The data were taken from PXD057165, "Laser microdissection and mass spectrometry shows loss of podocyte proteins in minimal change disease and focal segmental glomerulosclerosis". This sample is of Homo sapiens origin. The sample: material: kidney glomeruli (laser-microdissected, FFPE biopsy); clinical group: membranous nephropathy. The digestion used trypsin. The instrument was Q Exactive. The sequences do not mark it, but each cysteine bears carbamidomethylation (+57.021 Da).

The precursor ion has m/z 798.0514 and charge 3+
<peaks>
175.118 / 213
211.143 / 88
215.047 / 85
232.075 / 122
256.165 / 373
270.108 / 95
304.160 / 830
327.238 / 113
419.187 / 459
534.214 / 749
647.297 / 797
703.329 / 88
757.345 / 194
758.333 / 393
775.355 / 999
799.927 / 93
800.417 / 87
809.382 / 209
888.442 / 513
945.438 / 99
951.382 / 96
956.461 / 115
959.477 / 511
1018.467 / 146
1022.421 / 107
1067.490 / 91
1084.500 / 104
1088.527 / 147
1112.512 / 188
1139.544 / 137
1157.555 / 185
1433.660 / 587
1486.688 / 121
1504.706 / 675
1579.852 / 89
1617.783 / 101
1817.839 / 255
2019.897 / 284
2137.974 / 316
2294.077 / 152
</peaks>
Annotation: 175.12 [y1 +R], 304.16 [y2 +E], 419.19 [y3 +D], 534.21 [y4 +D], 647.30 [y5 +L], 775.36 [y6 +Q], 888.44 [y7 +I], 959.48 [y8 +A], 1088.53 [y9 +E], 256.17 [b3 +VGV], 1157.56 [b11], 1433.66 [b13 +FE], 1504.71 [b14 +A], 1617.78 [b15 +I], 757.35 [y6-H2O], 758.33 [y6-NH3], 2019.90 [y17-H2O], 1139.54 [b11-H2O], 1486.69 [b14-H2O]
Interpretation: VGVVQYSHEGTFEAIQLDDER, 0.99
Formula: C104H158N28O37; Calculated monoisotopic mass: 2391.1343 Da; Precursor mass error: -0.8 ppm; Intensity explained: 75%; Stretches of unproven order: V1-V3, V4-T11